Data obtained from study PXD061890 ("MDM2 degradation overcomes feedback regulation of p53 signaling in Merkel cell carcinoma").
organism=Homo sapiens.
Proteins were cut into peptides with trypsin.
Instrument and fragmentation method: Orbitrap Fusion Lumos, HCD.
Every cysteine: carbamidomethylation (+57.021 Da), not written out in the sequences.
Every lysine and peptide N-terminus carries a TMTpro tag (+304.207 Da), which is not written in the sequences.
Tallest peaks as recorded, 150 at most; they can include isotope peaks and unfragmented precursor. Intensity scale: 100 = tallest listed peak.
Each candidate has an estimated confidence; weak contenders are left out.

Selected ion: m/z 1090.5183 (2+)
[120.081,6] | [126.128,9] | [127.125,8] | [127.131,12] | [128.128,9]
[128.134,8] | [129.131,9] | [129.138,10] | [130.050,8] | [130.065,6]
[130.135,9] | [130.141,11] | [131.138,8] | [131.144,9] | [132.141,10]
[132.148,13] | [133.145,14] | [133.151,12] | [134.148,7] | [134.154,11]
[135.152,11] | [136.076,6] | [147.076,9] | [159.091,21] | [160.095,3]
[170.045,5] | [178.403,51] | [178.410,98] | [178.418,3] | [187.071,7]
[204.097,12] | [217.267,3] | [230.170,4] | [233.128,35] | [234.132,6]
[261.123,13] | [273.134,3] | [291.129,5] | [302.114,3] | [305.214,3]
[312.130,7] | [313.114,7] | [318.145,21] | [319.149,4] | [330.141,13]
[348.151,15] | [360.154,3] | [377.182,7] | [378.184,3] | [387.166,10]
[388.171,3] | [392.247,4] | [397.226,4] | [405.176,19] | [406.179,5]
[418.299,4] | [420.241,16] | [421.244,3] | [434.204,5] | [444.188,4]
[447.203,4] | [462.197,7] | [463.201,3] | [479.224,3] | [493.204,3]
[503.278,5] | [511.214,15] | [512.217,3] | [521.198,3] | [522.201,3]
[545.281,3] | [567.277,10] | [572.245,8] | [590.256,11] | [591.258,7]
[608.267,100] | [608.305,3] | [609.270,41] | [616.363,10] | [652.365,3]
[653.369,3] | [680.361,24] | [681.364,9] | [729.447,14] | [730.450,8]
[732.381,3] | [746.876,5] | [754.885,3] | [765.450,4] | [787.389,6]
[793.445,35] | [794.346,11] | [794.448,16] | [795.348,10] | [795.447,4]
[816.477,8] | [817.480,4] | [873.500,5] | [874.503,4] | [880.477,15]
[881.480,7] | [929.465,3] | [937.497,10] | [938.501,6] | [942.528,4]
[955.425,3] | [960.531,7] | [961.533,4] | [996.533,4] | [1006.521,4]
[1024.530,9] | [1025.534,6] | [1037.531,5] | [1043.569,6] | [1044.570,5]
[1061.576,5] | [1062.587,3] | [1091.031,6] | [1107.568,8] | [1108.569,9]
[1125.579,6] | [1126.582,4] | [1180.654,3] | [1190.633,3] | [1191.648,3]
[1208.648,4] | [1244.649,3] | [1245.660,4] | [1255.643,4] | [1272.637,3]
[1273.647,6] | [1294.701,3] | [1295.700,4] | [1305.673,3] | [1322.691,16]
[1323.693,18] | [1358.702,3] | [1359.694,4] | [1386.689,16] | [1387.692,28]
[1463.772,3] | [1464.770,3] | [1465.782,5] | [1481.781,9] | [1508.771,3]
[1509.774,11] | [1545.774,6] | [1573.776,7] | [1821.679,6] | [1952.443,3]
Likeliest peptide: DM(ox)LLSGSTFNWPYGSGQ - 99%
Chemical formula: C91[13C]7H143N21[15N]2O31S
Monoisotopic mass: 2179.0217 Da
Precursor mass error: +0.2 ppm
Explained intensity: 66%
Cleavages seen: 16 of 16
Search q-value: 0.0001
Protein match: Nuclear receptor subfamily 2 group F member 6 (NR2F6, P10588)
Organism: Homo sapiens
Observed mass: 2179.022 Da
Residues whose order the peaks leave open: none
Labelled peaks: 147.076 -> y1 | 204.097 -> y2 | 291.129 -> y3 | 348.151 -> y4 | 511.214 -> y5 | 608.267 -> y6 | 794.346 -> y7 | 420.241 -> b1 | 567.277 -> b2 | 680.361 -> b3 | 793.445 -> b4 | 880.477 -> b5 | 937.497 -> b6 | 1024.530 -> b7 | 1125.579 -> b8 | 1272.637 -> b9 | 1386.689 -> b10 | 187.071 -> y2-NH3 | 330.141 -> y4-H2O | 493.204 -> y5-H2O | 590.256 -> y6-H2O | 503.278 -> b2-CH4SO | 616.363 -> b3-CH4SO | 729.447 -> b4-CH4SO | 816.477 -> b5-CH4SO | 873.500 -> b6-CH4SO | 960.531 -> b7-CH4SO | 1006.521 -> b7-H2O | 1061.576 -> b8-CH4SO | 1107.568 -> b8-H2O | 1208.648 -> b9-CH4SO | 1322.691 -> b10-CH4SO | 1508.771 -> b11-CH4SO | 392.247 -> a1 | 652.365 -> a3 | 765.450 -> a4 | 996.533 -> a7 | 1244.649 -> a9 | 1358.702 -> a10 | 318.145 -> internal PYG | 405.176 -> internal PYGS | 447.203 -> internal WPY | 462.197 -> internal PYGSG | 120.081 -> immonium F | 136.076 -> immonium Y | 159.091 -> immonium W | 305.214 -> intact tag | 126.128 -> tag reporter | 127.125 -> tag reporter | 127.131 -> tag reporter | 128.128 -> tag reporter | 128.134 -> tag reporter | 129.131 -> tag reporter | 129.138 -> tag reporter | 130.135 -> tag reporter | 130.141 -> tag reporter | 131.138 -> tag reporter | 131.144 -> tag reporter | 132.141 -> tag reporter | 132.148 -> tag reporter | 133.145 -> tag reporter | 133.151 -> tag reporter | 134.148 -> tag reporter | 134.154 -> tag reporter | 135.152 -> tag reporter | 160.095 -> immonium W 13C | 319.149 -> internal PYG 13C | 406.179 -> internal PYGS 13C | 421.244 -> b1 13C | 463.201 -> internal PYGSG 13C | 512.217 -> y5 13C | 591.258 -> y6-H2O 13C | 609.270 -> y6 13C | 681.364 -> b3 13C | 730.450 -> b4-CH4SO 13C | 794.448 -> b4 13C | 795.348 -> y7 13C | 795.447 -> b4 13C2 | 817.480 -> b5-CH4SO 13C | 874.503 -> b6-CH4SO 13C | 881.480 -> b5 13C | 938.501 -> b6 13C | 961.533 -> b7-CH4SO 13C | 1025.534 -> b7 13C | 1062.587 -> b8-CH4SO 13C | 1108.569 -> b8-H2O 13C | 1126.582 -> b8 13C | 1245.660 -> a9 13C | 1323.693 -> b10-CH4SO 13C | 1359.694 -> a10 13C